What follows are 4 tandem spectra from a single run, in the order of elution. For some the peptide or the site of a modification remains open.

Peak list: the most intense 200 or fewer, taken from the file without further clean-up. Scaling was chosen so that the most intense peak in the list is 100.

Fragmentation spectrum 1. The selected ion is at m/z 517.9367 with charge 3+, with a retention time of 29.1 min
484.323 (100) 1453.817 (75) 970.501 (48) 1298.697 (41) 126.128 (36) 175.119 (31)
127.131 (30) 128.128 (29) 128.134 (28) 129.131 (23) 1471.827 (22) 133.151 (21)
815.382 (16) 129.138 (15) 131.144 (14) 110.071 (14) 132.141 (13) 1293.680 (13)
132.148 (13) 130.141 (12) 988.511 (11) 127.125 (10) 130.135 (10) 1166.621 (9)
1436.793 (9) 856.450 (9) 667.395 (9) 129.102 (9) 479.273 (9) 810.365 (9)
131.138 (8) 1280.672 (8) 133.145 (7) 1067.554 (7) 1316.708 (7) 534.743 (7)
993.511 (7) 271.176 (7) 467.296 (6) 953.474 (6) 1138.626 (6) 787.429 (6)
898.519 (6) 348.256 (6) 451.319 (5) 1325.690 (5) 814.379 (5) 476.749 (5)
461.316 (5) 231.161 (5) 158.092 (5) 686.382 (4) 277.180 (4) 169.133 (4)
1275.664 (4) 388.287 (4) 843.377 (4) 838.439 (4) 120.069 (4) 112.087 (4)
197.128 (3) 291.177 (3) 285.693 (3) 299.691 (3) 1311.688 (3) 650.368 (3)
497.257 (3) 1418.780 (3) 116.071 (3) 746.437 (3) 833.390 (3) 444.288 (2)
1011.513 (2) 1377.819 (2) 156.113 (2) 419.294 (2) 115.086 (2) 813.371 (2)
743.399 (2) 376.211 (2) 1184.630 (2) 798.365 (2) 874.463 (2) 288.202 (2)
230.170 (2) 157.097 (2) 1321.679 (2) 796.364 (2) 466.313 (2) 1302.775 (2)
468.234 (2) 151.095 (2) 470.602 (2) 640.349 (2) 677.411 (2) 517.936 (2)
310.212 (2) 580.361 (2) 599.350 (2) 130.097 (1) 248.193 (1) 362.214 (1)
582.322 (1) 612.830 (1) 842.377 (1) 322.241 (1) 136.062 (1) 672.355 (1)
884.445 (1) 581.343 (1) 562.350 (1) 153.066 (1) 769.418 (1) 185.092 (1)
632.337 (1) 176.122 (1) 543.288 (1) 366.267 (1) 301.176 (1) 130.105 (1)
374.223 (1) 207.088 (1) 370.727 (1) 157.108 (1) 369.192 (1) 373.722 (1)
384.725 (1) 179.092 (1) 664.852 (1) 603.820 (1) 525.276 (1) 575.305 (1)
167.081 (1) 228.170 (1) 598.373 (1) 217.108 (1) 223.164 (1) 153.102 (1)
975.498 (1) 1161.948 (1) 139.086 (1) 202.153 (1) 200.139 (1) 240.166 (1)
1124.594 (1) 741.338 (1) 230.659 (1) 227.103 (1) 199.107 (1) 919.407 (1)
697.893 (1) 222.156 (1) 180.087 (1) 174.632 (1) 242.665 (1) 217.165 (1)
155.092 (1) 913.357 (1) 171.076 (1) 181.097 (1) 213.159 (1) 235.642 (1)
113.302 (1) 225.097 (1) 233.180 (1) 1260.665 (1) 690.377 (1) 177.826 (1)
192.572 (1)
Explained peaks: 110.071 imm(H), 112.087 imm(R-NH3), 126.128 reporter, 127.125 reporter, 127.131 reporter, 128.128 reporter, 128.134 reporter, 129.131 reporter, 129.138 reporter, 130.135 reporter, 130.141 reporter, 131.138 reporter, 131.144 reporter, 132.141 reporter, 132.148 reporter, 133.145 reporter, 133.151 reporter, 157.108 y1-H2O, 158.092 y1-NH3, 169.133 int(PV-CO), 175.119 y1, 176.122 y1 13C, 197.128 int(PV), 213.159 int(VL), 231.161 b1++, 242.665 y4++, 271.176 y2-NH3, 288.202 y2, 291.177 b2-NH3++, 299.691 b2++, 310.212 int(PVL), 384.725 b4-H3PO4++, 461.316 b1, 466.313 y4-H2O, 467.296 y4-NH3, 484.323 y4, 497.257 y9-H3PO4++, 517.936 precursor+++, 534.743 b6++, 580.361 b2-H2O, 581.343 b2-NH3, 582.322 y5-NH3, 598.373 b2, 599.350 y5, 667.395 b3-H3PO4, 686.382 y6, 769.418 y7-H2O, 787.429 y7, 856.450 y8-H3PO4, 970.501 b6-H3PO4, 993.511 y9-H3PO4, 1067.554 b7-H3PO4, 1166.621 b8-H3PO4
Top hit: [TMTpro]-RHS[Phospho]TSDPVLR - 98%

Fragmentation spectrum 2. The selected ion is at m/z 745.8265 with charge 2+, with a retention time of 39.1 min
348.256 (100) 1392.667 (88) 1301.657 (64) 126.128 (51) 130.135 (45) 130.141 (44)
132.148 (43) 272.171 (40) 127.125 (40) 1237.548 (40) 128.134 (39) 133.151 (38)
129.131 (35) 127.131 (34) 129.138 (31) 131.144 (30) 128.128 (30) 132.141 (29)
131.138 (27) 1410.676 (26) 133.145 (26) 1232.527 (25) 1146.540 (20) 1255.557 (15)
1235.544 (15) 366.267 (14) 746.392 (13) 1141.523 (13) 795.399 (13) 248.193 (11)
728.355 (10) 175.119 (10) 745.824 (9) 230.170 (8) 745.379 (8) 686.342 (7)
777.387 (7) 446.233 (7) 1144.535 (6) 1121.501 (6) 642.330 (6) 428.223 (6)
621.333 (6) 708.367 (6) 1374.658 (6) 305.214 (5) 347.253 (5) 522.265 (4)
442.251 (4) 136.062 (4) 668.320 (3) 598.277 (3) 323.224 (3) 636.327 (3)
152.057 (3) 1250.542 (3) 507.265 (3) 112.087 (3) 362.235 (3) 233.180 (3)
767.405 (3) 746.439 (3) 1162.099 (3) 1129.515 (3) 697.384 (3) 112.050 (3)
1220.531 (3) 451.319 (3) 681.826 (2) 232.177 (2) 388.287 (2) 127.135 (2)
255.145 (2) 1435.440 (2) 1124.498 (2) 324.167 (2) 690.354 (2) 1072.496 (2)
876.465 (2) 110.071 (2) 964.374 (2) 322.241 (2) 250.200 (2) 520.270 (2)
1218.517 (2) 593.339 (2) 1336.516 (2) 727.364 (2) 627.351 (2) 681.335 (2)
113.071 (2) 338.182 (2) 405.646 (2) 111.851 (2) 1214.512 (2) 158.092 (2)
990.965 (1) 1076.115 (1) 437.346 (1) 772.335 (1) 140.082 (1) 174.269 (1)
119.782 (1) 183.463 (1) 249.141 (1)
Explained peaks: 112.087 imm(R-NH3), 126.128 reporter, 127.125 reporter, 127.131 reporter, 127.135 reporter, 128.128 reporter, 128.134 reporter, 129.131 reporter, 129.138 reporter, 130.135 reporter, 130.141 reporter, 131.138 reporter, 131.144 reporter, 132.141 reporter, 132.148 reporter, 133.145 reporter, 133.151 reporter, 158.092 y1-NH3, 175.119 y1, 255.145 y2-NH3, 272.171 y2, 305.214 intact tag, 362.235 b1, 522.265 b2, 593.339 a3, 598.277 y5-H3PO4, 621.333 b3, 690.354 b4-H2O, 708.367 b4, 745.824 precursor++, 767.405 a5, 772.335 y7-H3PO4, 777.387 b5-H2O, 795.399 b5, 1121.501 b8-H3PO4
Top hit: [TMTpro]-GC[Carbamidomethyl]VSSPC[Carbamidomethyl]S[Phospho]PR - 99%

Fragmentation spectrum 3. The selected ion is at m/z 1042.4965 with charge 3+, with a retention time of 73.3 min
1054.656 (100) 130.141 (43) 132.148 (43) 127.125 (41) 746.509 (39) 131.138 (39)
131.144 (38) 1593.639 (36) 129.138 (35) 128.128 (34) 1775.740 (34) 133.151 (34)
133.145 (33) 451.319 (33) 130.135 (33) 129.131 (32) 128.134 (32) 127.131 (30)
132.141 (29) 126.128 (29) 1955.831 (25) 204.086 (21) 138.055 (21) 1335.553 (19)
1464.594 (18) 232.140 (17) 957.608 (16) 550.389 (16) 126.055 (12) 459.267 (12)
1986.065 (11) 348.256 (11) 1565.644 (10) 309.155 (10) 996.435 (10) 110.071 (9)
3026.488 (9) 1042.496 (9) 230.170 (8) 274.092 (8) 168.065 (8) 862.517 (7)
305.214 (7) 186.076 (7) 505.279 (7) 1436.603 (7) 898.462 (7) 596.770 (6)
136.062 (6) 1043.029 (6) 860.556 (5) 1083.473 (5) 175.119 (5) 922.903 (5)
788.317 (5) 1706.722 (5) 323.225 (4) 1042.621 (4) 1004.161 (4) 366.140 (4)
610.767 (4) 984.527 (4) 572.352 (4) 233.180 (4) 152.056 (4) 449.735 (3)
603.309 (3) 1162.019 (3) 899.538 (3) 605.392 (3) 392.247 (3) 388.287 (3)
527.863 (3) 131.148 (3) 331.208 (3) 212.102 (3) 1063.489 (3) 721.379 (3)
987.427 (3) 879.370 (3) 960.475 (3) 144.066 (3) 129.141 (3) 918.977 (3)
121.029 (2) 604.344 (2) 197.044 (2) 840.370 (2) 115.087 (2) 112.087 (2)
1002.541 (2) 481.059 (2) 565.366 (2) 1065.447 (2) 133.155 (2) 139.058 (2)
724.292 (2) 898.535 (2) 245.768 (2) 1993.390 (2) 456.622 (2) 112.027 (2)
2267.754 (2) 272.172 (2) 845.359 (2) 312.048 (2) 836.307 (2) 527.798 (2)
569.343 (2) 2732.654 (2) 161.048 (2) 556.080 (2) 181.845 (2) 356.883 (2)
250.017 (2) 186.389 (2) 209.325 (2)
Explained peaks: 110.071 imm(H), 126.128 reporter, 127.125 reporter, 127.131 reporter, 128.128 reporter, 128.134 reporter, 129.131 reporter, 129.138 reporter, 129.141 reporter, 130.135 reporter, 130.141 reporter, 131.138 reporter, 131.144 reporter, 131.148 reporter, 132.141 reporter, 132.148 reporter, 133.145 reporter, 133.151 reporter, 133.155 reporter, 212.102 int(PN), 305.214 intact tag, 309.155 int(PPN), 392.247 b1, 451.319 y1, 505.279 int(PPNPV), 550.389 y2, 604.344 int(PPNPVV), 610.767 b8++, 721.379 b4, 724.292 b10-NH3++, 746.509 y4, 788.317 b11-H2O++, 845.359 b12-NH3++, 860.556 y5, 957.608 y6, 987.427 b15-H3PO4++, 996.435 b6, 1042.496 precursor+++, 1054.656 y7, 1083.473 b7, 1335.553 b9, 1436.603 a10, 1464.594 b10, 1565.644 a11, 1593.639 b11, 1706.722 b12, 1775.740 b13-H3PO4
Top hit: [TMTpro]-SNSQC[Carbamidomethyl]DSHDEEIS[Phospho]PTPPNPVVK[TMTpro] - 75%; [TMTpro]-SNSQC[Carbamidomethyl]DSHDEEISPT[Phospho]PPNPVVK[TMTpro] - 25%
Same sequence; the site is what is uncertain.

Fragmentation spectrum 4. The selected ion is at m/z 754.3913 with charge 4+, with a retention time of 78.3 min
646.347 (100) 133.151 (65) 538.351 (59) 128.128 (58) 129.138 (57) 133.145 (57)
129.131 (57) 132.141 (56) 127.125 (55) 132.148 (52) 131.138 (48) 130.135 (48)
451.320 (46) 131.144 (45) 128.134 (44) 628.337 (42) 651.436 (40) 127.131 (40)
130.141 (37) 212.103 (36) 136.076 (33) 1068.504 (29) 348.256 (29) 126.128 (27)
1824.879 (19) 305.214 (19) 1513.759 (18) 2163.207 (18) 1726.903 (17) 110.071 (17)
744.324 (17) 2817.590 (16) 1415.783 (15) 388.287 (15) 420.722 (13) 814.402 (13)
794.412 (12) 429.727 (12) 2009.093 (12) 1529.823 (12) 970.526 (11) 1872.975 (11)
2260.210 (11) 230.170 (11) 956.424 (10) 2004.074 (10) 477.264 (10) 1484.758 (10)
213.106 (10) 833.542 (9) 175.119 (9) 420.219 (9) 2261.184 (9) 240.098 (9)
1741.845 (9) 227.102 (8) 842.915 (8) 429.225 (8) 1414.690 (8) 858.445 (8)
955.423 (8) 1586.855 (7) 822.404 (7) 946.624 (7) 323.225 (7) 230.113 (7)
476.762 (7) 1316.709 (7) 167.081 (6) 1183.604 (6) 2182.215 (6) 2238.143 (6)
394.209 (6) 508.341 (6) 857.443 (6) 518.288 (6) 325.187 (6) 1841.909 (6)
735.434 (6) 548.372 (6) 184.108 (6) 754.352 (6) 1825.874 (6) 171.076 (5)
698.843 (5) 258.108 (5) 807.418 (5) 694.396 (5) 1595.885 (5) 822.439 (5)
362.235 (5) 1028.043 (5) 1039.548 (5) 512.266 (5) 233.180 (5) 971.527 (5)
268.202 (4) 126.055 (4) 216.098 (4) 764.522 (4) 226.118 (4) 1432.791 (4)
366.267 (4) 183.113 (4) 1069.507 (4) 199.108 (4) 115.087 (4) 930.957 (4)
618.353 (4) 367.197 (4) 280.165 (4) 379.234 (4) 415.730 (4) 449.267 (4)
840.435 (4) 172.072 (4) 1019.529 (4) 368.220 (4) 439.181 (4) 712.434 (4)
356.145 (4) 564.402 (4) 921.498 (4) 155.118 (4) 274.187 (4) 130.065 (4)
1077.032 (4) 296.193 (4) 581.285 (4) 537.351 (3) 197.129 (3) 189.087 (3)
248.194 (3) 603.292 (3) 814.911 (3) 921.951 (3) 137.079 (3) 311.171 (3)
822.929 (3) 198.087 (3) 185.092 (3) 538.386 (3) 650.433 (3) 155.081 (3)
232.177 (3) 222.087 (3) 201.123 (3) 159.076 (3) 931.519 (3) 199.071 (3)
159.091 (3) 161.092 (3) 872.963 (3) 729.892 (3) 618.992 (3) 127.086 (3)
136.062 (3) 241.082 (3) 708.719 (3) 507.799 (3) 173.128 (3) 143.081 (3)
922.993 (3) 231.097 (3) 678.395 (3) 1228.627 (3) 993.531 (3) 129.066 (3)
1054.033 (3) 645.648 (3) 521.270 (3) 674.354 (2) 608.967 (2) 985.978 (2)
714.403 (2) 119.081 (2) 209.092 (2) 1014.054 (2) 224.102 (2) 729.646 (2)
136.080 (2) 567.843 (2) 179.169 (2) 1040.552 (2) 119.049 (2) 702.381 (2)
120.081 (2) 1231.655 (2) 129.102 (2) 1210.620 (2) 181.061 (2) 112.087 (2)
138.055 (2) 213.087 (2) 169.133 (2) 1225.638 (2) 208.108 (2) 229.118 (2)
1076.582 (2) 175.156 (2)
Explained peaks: 110.071 imm(H), 112.087 imm(R-NH3), 126.128 reporter, 127.125 reporter, 127.131 reporter, 128.128 reporter, 128.134 reporter, 129.131 reporter, 129.138 reporter, 130.135 reporter, 130.141 reporter, 131.138 reporter, 131.144 reporter, 132.141 reporter, 132.148 reporter, 133.145 reporter, 133.151 reporter, 198.087 int(GGT-H2O), 216.098 int(GGT), 305.214 intact tag, 368.220 b3++, 451.320 y1, 507.799 b6-H2O++, 538.351 y2, 581.285 b14+++, 651.436 y3, 698.843 b10-H2O++, 729.892 precursor-H3PO4++++, 735.434 b3, 764.522 y4, 814.402 b12++, 822.439 b14-H3PO4++, 833.542 y5-H3PO4, 842.915 b13++, 872.963 b15-H3PO4++, 921.951 b15++, 931.519 y5, 946.624 y6-H3PO4, 985.978 b16++, 993.531 b17-H3PO4++, 1077.032 b18-H3PO4++, 1316.709 b10-H3PO4, 1414.690 b10, 1415.783 b11-H3PO4, 1484.758 y11-NH3, 1513.759 b11, 1529.823 b12-H3PO4, 1586.855 b13-H3PO4, 1726.903 y14-H3PO4, 1741.845 b14, 1824.879 y14, 1825.874 y14 13C, 1872.975 b16-H3PO4
Top hit: [TMTpro]-HRHPSLASS[Phospho]GVNGGTQLS[Phospho]ILSK[TMTpro] - 35%; [TMTpro]-HRHPS[Phospho]LASSGVNGGTQLS[Phospho]ILSK[TMTpro] - 35%; [TMTpro]-HRHPSLAS[Phospho]SGVNGGTQLS[Phospho]ILSK[TMTpro] - 25%
Same sequence; the site is what is uncertain.

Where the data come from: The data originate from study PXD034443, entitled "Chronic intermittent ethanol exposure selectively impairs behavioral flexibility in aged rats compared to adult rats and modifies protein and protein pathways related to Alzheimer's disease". The sample was sourced from Rattus norvegicus. Recorded for this sample: material: hippocampus; time: aged (70 weeks old at start); extract: phosphopeptide enrichment; tmt mix: ethanol gavage and water gavage rats; fraction: 5. Proteins were digested with trypsin. MS instrument: Q Exactive HF.